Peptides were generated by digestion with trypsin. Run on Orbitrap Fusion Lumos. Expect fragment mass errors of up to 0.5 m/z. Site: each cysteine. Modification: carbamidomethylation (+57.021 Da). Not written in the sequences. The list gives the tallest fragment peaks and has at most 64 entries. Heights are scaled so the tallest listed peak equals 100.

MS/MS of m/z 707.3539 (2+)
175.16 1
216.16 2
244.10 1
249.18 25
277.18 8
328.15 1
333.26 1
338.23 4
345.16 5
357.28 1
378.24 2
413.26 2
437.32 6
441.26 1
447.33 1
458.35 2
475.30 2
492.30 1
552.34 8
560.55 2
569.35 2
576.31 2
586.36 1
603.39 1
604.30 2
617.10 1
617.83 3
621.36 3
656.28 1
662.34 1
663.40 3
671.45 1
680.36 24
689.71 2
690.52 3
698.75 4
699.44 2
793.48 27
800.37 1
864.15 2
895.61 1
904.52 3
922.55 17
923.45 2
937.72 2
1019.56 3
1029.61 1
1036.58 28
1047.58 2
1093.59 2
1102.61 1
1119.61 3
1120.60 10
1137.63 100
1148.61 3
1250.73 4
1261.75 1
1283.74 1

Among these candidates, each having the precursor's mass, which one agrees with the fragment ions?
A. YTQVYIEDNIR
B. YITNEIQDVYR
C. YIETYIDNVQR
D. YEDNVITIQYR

Option B, YITNEIQDVYR. In terms of matched b and y ions, the counts are 4 for A, 15 for B, 5 for C and 6 for D.

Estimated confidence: very strong
Peak annotations:
y1 175.16
y2 338.23
y3 437.32
y4 552.34
y5 680.36
y6 793.48
y7 922.55
y8 1036.58
y9 1137.63
y10 1250.73
b2 277.18
b3 378.24
b5 621.36
y5-17 663.40
y7-18 904.52
y8-17 1019.56
y9-18 1119.61
y9-17 1120.60
b5-17 604.30
a2 249.18
y7 isotope 923.45